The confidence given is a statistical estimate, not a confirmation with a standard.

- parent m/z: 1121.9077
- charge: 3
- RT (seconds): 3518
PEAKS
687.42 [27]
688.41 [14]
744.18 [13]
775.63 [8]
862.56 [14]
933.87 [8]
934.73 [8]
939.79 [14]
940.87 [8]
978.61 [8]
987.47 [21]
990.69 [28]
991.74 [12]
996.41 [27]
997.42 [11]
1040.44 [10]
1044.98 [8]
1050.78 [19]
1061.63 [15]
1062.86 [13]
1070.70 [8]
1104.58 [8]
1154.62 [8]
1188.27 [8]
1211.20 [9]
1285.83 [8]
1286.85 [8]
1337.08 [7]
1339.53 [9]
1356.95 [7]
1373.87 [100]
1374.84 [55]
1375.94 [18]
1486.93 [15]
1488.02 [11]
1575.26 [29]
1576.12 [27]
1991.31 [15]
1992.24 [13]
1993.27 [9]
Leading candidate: SQPNFLEQLDLSKYTLLPNTAGASTAEEAVR (probable)
Chemical formula: C147H235N39O51
Calculated mass: 3362.6994 Da
Share of listed intensity explained: 67%
Backbone bonds with an ion: 9 of 30
Protein: Thiazole synthase (thiG, O31618)
Location: 53-83
Order not fixed by the main ion series: S1-Q2, P3-L6, E7-L11, S12-L16, P18-T20, G22-A23, T25-R31
Fragment ions: 1373.87 y14, 1374.84 y14 isotope, 1575.26 y29 2+, 990.69 y10, 687.42 b6, 996.41 b17 2+, 1486.93 y15, 1061.63 y11, 1991.31 b17, 862.56 y8, 939.79 b16 2+, 688.41 b6 isotope, 744.18 y15 2+, 991.74 y10 isotope, 1488.02 y15 isotope, 1040.44 y20 2+, 1339.53 y25 2+, 775.63 y7, 1285.83 b11, 1356.95 y14-NH3, 1337.08 b25-H2O 2+

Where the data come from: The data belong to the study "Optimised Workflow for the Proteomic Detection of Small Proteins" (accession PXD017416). This one is from Bacillus subtilis subsp. subtilis str. 168. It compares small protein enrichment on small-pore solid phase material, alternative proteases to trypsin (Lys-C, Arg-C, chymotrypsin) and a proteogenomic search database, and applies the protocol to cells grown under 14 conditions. Conditions of this sample: strain: 168 trp+; material: cells (intracellular proteins); extract: Arg-C digest; method: LTQ Orbitrap Elite, CID. The protein sample was treated with trypsin for digestion. Fragment ions were generated by CID. Fragment tolerance: 0.5 m/z.